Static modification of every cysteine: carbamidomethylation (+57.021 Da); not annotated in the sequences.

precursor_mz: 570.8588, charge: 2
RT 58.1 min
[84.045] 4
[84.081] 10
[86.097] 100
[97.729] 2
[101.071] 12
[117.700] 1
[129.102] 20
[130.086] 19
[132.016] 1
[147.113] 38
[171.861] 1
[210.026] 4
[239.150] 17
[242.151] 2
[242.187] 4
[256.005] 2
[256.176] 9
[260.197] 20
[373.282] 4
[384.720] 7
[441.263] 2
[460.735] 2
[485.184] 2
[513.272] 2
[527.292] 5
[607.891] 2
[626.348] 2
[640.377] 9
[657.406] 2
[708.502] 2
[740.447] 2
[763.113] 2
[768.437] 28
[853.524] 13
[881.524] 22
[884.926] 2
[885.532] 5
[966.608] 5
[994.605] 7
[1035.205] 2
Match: VRPSSIQIIK (0.99)
Modifications: none | Molecular formula: C51H93N15O14 | Precursor error: +0.4 ppm | Matched intensity: 92% | Backbone bonds with an ion: 6 of 9 | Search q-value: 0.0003
Explained peaks:
86.097 Imm-L/I
147.113 y_1
768.437 b_7
881.524 b_8
129.102 y_1-18
260.197 y_2
130.086 y_1-17
239.150 b_2-17
853.524 a_8
101.071 Imm-Q
84.081 Imm-K-17
256.176 b_2
640.377 b_6
994.605 b_9
384.720 b_7(2+)
527.292 b_5
966.608 a_9
885.532 y_8
84.045 Imm-Q-17
373.282 y_3
242.187 y_2-18
626.348 int(PSSIQI)
441.263 b_8(2+)
242.151 int(IQ)

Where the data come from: The sample derives from Chlamydomonas reinhardtii. The proteins were cleaved with trypsin. Measured on Q Exactive.